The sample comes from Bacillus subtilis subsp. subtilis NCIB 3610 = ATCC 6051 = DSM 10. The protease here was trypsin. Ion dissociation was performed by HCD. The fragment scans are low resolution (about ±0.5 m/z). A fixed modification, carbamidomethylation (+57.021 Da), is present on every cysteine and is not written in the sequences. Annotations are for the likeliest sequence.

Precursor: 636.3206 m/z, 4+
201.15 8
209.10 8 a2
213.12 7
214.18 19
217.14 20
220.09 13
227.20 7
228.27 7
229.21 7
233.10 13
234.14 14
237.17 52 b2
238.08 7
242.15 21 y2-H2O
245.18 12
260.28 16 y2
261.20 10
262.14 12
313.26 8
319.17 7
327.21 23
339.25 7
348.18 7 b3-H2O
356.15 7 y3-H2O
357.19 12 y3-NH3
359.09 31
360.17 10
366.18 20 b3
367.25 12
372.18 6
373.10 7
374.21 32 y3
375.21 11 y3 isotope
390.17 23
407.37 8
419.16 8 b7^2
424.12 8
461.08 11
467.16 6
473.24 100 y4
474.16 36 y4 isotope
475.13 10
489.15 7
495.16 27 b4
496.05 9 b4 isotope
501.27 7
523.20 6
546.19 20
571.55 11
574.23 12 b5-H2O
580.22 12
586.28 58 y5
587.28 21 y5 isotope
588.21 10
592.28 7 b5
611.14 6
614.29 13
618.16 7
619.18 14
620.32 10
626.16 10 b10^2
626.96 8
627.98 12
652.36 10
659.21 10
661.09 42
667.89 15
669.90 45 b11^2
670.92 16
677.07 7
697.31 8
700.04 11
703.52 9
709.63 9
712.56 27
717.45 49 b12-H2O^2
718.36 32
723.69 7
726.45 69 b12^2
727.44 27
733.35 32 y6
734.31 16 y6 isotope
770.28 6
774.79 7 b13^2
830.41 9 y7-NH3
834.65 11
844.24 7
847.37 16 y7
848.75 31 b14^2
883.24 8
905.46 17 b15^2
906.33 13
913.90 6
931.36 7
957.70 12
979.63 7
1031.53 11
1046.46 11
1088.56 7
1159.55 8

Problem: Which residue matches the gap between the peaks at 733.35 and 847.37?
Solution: Gap of 114.02 observed, consistent with residue mass 114.04 for asparagine (N).

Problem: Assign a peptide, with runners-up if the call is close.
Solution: VHEEPMNYNHSLPFNFIVNLK
Est. probability: 99%

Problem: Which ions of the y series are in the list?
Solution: y2, y3, y4, y5, y6 and y7.

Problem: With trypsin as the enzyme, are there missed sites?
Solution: No missed cleavages.

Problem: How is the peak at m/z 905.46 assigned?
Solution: m/z 905.46 corresponds to b15^2, i.e. the first 15 residues (VHEEPMNYNHSLPFN), charge 2+.